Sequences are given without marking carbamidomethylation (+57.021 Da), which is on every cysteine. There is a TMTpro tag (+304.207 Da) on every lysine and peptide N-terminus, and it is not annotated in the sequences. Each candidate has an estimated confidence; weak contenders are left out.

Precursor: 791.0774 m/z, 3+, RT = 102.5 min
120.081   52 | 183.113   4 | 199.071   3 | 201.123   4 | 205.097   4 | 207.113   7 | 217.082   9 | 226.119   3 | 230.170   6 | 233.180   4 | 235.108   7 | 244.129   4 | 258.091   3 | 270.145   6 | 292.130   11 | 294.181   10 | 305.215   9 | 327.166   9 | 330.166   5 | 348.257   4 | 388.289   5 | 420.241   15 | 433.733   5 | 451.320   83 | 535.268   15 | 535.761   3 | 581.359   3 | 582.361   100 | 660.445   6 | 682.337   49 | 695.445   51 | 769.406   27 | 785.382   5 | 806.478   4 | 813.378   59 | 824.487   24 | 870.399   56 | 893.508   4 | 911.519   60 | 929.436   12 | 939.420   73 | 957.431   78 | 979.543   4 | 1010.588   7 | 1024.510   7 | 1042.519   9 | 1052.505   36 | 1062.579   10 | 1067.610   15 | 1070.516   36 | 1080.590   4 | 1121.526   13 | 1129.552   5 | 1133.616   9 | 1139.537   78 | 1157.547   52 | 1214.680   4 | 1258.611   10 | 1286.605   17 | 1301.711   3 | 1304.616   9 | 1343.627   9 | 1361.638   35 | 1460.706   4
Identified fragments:
mz,ion
582.361,y2
451.320,y1
957.431,b6
1139.537,b8-H2O
939.420,b6-H2O
911.519,y5
813.378,b4
870.399,b5
120.081,immonium F
1157.547,b8
695.445,y3
682.337,b3
1070.516,b7
1052.505,b7-H2O
1361.638,b10
824.487,y4
1286.605,b9-H2O
1067.610,y7
535.268,b2
420.241,b1
929.436,a6
292.130,internal SFG
1042.519,a7
217.082,internal SE
1343.627,b10-H2O
1304.616,b9
305.215,tag ion
1010.588,y6
235.108,internal SF
207.113,internal SF-CO
785.382,a4
1129.552,a8
330.166,internal SEL
893.508,y5-H2O
205.097,internal FG
1214.680,y8
806.478,y4-H2O
244.129,internal GVS
183.113,internal SL-H2O
201.123,internal SL
1460.706,b11
1301.711,y9
199.071,internal SE-H2O
226.119,internal GVS-H2O
Proposed peptide: N[Deamidated]DFMGSLSFGVSELMK
P(correct): 0.99
Theoretical neutral mass: 2370.2097 Da | Matched intensity: 88% | Bonds covered: 15 of 15 | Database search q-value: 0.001 | From protein: Protein kinase C alpha type (Prkca, P05696) | Position in protein: 253-268 | Protein's organism: Rattus norvegicus | Measured neutral mass: 2370.210 Da | Order taken from the database: none

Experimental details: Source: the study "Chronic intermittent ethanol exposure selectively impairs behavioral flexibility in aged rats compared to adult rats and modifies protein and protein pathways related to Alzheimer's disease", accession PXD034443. The analysed material came from Rattus norvegicus. Hippocampus homogenized in 8 M urea/HEPES by sonication, reduced with TCEP, alkylated with iodoacetamide, trypsin digested; TMTpro labelled, fractionated, phosphopeptides enriched for phospho runs; analysed on Q Exactive HF. Conditions of this sample: material: hippocampus; time: aged (70 weeks old at start); tmt mix: ethanol gavage and water gavage rats; fraction: 7. Digestion of the proteins employed trypsin. For these measurements the instrument was Q Exactive HF.